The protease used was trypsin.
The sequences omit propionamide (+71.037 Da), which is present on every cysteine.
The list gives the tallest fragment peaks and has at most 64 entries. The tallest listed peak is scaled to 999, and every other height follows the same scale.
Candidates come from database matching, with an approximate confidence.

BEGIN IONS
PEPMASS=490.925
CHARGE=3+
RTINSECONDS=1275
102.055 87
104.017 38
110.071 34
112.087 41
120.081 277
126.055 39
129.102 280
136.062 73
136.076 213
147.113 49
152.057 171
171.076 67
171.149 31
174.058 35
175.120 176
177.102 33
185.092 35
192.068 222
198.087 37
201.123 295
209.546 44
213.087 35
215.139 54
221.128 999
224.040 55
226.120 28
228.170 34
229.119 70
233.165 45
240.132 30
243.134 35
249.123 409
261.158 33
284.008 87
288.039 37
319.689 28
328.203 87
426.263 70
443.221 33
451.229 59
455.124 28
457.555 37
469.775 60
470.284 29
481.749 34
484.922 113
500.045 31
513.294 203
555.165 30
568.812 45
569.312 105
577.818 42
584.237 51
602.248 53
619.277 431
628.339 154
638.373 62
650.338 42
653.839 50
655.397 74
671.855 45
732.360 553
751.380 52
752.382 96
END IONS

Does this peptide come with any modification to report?
None to report.

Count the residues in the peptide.
13 amino acid residues.

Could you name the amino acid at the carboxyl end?
R, that is, arginine.

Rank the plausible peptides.
1) QSTESSPVPLNRR, probability 0.99

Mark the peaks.
102.055 [imm. E], 112.087 [imm. R-NH3], 175.120 [y1+], 198.087 [b2-H2O+], 319.689 [y5-NH3++], 328.203 [y5++], 426.263 [y7++], 469.775 [y8++], 484.922 [precursor-H2O+++], 513.294 [y9++], 568.812 [y10-H2O++], 577.818 [y10++], 628.339 [y11++], 638.373 [y5-NH3+], 655.397 [y5+], 671.855 [y12++]

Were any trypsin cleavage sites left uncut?
1, located after R12.

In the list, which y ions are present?
y1, y5, y7, y8, y9, y10, y11 and y12.

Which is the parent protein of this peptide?
Bromodomain adjacent to zinc finger domain protein 1A (Baz1a, O88379), residues 1411 to 1423.

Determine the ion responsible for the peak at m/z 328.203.
The peak at m/z 328.203 is the ion y5++, which here means the last 5 residues (PLNRR), charge 2+.